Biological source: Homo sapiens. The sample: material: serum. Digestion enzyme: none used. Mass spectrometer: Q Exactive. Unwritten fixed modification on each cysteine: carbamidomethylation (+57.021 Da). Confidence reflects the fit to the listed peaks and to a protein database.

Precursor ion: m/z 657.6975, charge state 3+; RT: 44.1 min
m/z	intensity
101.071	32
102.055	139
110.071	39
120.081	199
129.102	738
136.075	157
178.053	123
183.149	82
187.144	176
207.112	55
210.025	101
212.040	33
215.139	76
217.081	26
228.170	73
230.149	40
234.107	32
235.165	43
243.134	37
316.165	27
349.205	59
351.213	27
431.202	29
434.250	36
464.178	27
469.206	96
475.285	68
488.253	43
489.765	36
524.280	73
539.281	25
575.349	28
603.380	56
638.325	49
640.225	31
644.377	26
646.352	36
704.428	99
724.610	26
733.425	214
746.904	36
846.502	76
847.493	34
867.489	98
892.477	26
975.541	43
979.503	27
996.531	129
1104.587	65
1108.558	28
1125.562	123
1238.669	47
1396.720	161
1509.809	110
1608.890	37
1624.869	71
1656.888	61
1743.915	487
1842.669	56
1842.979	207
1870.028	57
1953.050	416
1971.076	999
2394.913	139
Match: KVSFLSALEEYTKKLNT, probability 0.99
Molecular formula: C90H147N21O28
Monoisotopic mass: 1970.0724 Da
Mass error: -0.9 ppm
Bonds covered: 14 of 16
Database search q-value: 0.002
From protein: Apolipoprotein A-I (APOA1, P02647)
Protein's organism: Homo sapiens
Neutral mass: 1970.071 Da
Peak assignments:
ion	m/z
prec	1971.076
y15	1743.915
b7	733.425
y16	1842.979
imm(F)	120.081
y12	1396.720
imm(Y)	136.075
y1-H2O	102.055
y8	996.531
y9	1125.562
y13	1509.809
y6	704.428
y7	867.489
LE-CO internal	215.139
b8	846.502
b2	228.170
b14	1624.869
y4	475.285
b10	1104.587
y14	1656.888
y5	603.380
y10	1238.669
b9	975.541
TK internal	230.149
LE internal	243.134
y7(2+)	434.250
y11-H2O(2+)	646.352
y8-H2O(2+)	489.765
y13-NH3(2+)	746.904
y2	234.107
b5	575.349
y9-NH3	1108.558
y8-NH3	979.503
y2-NH3	217.081
b6-H2O	644.377